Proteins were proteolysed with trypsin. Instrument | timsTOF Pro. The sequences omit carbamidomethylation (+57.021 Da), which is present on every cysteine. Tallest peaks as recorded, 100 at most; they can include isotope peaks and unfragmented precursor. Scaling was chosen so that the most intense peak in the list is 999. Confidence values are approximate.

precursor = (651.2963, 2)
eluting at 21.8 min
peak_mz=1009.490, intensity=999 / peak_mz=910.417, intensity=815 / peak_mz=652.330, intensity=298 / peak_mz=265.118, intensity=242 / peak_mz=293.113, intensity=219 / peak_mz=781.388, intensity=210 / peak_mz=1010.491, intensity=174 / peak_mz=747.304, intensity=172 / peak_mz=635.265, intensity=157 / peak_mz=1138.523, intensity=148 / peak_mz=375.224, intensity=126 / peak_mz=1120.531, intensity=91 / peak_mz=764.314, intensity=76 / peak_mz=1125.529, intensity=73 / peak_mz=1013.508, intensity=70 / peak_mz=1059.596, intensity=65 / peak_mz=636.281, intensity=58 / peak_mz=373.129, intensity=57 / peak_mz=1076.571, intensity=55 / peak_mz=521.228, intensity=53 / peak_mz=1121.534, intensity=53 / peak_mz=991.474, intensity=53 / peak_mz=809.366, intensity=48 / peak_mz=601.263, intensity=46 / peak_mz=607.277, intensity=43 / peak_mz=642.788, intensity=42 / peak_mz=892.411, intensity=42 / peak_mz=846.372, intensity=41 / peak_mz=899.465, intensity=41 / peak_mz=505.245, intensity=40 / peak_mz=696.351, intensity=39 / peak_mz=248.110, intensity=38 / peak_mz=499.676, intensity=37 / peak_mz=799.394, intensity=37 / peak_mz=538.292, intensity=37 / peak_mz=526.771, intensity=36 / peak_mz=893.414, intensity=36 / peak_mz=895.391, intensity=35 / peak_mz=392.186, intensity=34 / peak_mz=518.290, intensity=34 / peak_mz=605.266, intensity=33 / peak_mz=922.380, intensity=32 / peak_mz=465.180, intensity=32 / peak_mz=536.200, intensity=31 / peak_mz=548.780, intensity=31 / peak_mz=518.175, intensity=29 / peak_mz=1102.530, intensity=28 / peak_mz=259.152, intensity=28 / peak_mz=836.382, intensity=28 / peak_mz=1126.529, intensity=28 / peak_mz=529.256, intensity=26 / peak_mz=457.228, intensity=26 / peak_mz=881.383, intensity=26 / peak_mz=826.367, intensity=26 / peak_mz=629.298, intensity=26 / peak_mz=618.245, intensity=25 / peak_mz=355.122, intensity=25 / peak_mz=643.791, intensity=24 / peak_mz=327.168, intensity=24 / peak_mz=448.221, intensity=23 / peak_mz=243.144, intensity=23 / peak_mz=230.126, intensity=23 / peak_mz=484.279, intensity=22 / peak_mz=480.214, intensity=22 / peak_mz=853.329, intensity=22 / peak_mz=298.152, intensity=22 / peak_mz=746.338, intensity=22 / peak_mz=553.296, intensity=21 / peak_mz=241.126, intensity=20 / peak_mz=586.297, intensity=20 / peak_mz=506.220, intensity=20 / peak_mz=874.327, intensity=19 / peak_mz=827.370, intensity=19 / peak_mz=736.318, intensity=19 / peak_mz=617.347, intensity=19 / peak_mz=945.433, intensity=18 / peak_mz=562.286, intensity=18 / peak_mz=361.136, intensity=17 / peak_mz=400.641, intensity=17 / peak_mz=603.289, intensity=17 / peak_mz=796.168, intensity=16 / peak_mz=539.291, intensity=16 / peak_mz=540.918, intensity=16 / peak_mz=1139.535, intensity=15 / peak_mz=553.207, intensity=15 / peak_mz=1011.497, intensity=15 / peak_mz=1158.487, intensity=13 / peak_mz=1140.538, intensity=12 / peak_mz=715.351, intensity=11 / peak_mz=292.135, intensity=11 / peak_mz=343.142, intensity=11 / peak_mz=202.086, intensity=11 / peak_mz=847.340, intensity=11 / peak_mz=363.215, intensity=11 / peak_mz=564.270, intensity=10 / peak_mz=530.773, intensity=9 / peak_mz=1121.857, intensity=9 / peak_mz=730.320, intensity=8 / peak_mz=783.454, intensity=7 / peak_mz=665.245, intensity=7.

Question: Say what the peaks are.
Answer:
375.224 → y3 +VEK
538.292 → y4 +Y
781.388 → y6 +EN
910.417 → y7 +E
1009.490 → y8 +V
505.245 → y8^2+
1138.523 → y9 +E
293.113 → b2 +YE
392.186 → b3 +V
521.228 → b4 +E
764.314 → b6 +EN
892.411 → y7-H2O
991.474 → y8-H2O
1120.531 → y9-H2O
265.118 → a2
736.318 → a6
642.788 → p-NH3^2+
536.200 → internal-EENY
539.291 → y4 isotope
893.414 → y7-H2O isotope
1010.491 → y8 isotope
1011.497 → y8 2nd isotope
1121.534 → y9-H2O isotope
1139.535 → y9 isotope
1140.538 → y9 2nd isotope

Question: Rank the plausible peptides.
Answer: YEVEENYVEK
Confidence: 99%

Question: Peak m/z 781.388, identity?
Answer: mz=781.388; ion=y6; description=the last 6 residues (ENYVEK), charge 1+

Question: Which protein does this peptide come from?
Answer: Cell division protein FtsA (ftsA, A0A1M5FU04), residues 417 to 426.

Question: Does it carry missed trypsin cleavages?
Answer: The peptide contains none.

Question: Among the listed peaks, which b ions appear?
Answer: b2, b3, b4 and b6.